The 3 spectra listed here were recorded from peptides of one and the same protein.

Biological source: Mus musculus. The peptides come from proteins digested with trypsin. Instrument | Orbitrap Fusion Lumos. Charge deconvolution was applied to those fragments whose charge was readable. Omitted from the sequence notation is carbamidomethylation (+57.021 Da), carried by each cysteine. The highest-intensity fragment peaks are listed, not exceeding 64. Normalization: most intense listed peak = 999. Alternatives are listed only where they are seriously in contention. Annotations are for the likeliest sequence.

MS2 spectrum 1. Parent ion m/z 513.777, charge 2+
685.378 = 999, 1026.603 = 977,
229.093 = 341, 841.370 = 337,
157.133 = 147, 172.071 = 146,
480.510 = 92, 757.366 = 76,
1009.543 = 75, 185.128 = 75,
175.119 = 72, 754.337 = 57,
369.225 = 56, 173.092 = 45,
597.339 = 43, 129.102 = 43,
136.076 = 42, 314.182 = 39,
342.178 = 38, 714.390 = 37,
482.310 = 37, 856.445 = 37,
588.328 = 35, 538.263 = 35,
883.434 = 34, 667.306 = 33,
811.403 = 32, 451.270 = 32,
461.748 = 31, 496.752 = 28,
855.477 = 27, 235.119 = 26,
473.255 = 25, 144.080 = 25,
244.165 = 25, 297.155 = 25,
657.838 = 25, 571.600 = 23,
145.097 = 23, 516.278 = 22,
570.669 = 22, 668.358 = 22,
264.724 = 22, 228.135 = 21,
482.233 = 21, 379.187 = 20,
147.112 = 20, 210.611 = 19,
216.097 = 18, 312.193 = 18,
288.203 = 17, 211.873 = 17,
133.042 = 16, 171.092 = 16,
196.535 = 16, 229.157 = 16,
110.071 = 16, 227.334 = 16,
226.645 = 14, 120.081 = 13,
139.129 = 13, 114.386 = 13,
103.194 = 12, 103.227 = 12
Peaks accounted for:
y1: 175.119
y2: 288.203
y3: 451.270
y4: 588.328
y5: 685.378
y7: 855.477
b2: 172.071
b3: 229.093
b4: 342.178
a4: 314.182
int(GGI): 228.135
immonium H: 110.071
immonium Y: 136.076
Suggested sequence: NGGIPHYLR, high

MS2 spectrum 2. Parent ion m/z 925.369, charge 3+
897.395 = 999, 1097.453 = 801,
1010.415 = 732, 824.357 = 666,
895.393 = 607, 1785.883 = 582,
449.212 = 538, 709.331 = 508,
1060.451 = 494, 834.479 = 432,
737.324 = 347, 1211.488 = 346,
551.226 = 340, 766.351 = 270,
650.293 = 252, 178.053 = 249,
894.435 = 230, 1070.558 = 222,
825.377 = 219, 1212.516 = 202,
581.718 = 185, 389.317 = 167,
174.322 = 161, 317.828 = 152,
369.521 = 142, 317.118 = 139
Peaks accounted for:
y4: 551.226
y5: 650.293
y6: 737.324
y7: 824.357
y8: 895.393
y9: 1010.415
y10: 1097.453
y11: 1211.488
b3: 449.212
b5: 709.331
b6: 766.351
b7: 897.395
b8: 1060.451
Suggested sequence: RYEPYGMYSDDDANSDASSVCSER, high

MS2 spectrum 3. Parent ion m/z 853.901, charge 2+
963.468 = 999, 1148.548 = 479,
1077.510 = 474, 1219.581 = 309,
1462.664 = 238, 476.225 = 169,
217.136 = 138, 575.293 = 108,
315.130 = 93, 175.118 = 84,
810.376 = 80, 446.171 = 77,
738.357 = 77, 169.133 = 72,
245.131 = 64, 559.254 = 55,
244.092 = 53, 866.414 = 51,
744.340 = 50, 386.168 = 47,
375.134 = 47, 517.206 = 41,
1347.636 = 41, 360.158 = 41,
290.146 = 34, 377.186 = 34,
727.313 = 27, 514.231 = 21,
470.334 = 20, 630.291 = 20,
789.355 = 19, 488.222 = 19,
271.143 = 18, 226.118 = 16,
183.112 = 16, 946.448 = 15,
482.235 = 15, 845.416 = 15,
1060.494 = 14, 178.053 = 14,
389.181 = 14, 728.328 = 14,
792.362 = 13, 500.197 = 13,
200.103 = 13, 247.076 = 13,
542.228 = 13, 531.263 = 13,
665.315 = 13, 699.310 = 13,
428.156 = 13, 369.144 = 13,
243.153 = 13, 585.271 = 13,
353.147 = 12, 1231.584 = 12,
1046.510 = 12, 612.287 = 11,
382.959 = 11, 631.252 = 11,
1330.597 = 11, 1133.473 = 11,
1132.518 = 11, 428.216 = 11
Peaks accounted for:
y1: 175.118
y2: 290.146
y3: 476.225
y4: 575.293
y5: 738.357
y6: 866.414
y7: 963.468
y7++: 482.235
y8: 1077.510
y9: 1148.548
y10: 1219.581
y11: 1347.636
y12: 1462.664
b2: 245.131
b3: 360.158
b4: 488.222
b5: 559.254
b6: 630.291
b7: 744.340
b10: 1132.518
b11: 1231.584
y7-NH3: 946.448
y8-NH3: 1060.494
y11-H2O++: 665.315
b5-NH3: 542.228
b6-H2O: 612.287
b7-NH3: 727.313
a2: 217.136
a5: 531.263
int(QA): 200.103
int(PQ): 226.118
int(DQ): 244.092
int(MD): 247.076
int(DQA): 315.130
int(MDQ): 375.134
int(DQAA): 386.168
int(PQY): 389.181
int(MDQA): 446.171
int(PQYVWD): 789.355
Suggested sequence: IMDQAANPQYVWDR, high

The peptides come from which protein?
CLIP-associating protein 1 (Clasp1, Q80TV8).